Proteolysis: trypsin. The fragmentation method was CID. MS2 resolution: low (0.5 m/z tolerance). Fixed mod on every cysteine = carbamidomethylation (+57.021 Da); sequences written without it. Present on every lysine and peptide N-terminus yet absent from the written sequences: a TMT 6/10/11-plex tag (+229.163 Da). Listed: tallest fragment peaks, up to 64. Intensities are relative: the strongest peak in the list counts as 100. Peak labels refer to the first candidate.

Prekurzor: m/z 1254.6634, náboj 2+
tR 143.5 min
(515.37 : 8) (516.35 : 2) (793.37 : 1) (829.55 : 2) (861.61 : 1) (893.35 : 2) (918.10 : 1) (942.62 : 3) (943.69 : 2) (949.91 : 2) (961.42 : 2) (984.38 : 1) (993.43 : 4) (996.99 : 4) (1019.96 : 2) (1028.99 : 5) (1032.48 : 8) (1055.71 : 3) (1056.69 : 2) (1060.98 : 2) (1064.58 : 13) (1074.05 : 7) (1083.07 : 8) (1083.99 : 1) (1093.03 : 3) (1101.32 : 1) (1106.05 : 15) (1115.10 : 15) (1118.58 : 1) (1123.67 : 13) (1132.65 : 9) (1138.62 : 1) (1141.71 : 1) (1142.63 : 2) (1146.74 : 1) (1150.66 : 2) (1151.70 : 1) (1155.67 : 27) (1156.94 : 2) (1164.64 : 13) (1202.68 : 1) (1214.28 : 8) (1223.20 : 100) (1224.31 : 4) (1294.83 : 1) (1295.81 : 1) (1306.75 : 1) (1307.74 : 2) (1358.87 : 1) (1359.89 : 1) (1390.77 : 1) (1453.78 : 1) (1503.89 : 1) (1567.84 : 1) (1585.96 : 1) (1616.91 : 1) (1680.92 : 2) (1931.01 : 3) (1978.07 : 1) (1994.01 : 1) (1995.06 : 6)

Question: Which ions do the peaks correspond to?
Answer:
1106.05,b19-H2O(2+) or b19-NH3(2+)
1132.65,y11-H2O
515.37,b3
942.62,b7
1055.71,b8
1150.66,y11
829.55,b6
1056.69,b8 iso1
516.35,b3 iso1
943.69,b7 iso1
1151.70,y11 iso1
1358.87,b10

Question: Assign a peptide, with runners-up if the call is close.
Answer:
1. AVDQSVLLM(ox)RPEAELSAATVY (prob. 99%)

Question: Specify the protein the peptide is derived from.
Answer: Alpha-2-macroglobulin (A2M, Q7SIH1, Bos taurus), residues 599 to 619.